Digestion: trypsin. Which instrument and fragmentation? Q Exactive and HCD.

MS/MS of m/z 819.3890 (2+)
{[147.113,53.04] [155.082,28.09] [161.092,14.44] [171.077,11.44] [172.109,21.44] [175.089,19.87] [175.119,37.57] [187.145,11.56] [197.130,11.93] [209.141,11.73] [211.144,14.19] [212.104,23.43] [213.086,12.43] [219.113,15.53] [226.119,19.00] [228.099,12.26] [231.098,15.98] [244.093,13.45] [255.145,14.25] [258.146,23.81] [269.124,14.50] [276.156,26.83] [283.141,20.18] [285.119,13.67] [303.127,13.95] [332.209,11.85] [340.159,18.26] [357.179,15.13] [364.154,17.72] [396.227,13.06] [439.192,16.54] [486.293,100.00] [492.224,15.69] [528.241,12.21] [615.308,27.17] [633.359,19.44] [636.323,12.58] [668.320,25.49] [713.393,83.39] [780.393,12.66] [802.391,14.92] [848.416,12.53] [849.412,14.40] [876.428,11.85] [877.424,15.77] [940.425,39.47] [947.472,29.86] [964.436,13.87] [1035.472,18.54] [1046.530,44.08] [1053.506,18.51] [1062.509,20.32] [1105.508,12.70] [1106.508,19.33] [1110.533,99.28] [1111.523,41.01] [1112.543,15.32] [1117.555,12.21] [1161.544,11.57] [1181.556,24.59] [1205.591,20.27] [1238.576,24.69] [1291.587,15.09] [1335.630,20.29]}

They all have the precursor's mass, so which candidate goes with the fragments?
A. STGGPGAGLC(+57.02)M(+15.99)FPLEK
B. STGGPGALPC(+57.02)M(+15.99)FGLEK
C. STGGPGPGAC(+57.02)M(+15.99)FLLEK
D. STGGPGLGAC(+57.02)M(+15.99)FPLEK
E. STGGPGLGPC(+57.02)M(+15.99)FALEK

Final answer: A, STGGPGAGLC(+57.02)M(+15.99)FPLEK. Matched b and y fragment ions: 14 for A, 9 for B, 7 for C, 11 for D and 7 for E.

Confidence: 99%
Ions assigned:
ion	m/z
y1	147.113
int GP	155.082
a2	161.092
b2-H2O	171.077
int PL	211.144
int GGP	212.104
int PGA	226.119
b3-H2O	228.099
y2-H2O	258.146
int GGPG	269.124
y2	276.156
int GPGA	283.141
b4-H2O	285.119
b4	303.127
b6-H2O	439.192
y4	486.293
b7	528.241
y5	633.359
y12-CH4SO++	636.323
y12++	668.320
y6	780.393
y7-CH4SO	876.428
y7	940.425
y9-CH4SO	1046.530
y8	1053.506
y9	1110.533
y10	1181.556
y11	1238.576
y12	1335.630